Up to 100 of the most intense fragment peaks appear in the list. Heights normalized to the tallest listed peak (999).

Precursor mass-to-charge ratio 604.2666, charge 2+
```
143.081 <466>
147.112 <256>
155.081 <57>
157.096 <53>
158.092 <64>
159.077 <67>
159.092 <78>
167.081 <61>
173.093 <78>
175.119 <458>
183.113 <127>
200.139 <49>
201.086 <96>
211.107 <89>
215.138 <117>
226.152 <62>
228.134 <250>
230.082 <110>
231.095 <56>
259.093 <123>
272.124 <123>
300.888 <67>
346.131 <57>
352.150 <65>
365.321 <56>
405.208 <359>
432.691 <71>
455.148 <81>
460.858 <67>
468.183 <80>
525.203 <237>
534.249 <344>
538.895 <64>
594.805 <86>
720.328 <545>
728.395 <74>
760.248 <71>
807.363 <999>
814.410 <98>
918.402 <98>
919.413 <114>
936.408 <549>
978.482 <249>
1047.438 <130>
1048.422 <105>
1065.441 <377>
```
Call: AAEESWETER
Reliability: secure, 99%
Formula: C50H74N14O21 | Precursor error: +2.8 ppm | Backbone bonds with an ion: 7 of 9 | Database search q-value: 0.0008 | Precursor neutral mass: 1206.519 Da | Order not shown by the fragments: T8-E9
Annotation: [(807.36, "y6"), (936.41, "y7"), (720.33, "y5"), (143.08, "b2"), (175.12, "y1"), (1065.44, "y8"), (405.21, "y3"), (534.25, "y4"), (1047.44, "y8-H2O"), (259.09, "internal-EE"), (272.12, "b3"), (919.41, "y7-H2O isotope"), (1048.42, "y8-NH3"), (918.40, "y7-H2O"), (201.09, "internal-AE"), (159.09, "imm W"), (173.09, "internal-AE-CO"), (352.15, "y5-NH3++"), (158.09, "y1-NH3"), (231.10, "internal-ET")]

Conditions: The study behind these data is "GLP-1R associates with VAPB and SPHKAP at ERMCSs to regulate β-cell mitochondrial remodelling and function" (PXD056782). The sample under study is from Rattus norvegicus. The study asks how the activated GLP-1 receptor in pancreatic beta cells links to mitochondrial remodelling. Anti-FLAG co-immunoprecipitates from rat INS-1 832/3 cells stably expressing SNAP/FLAG-tagged human GLP-1R were analysed by label-free LC-MS/MS to define receptor interactors under vehicle versus brief agonist stimulation. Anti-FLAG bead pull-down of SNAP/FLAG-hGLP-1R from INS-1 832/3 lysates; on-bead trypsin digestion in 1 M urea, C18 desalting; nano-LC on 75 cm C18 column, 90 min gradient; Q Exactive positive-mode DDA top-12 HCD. Digestion was done with trypsin. For these measurements the instrument was Q Exactive and fragmentation was done by HCD.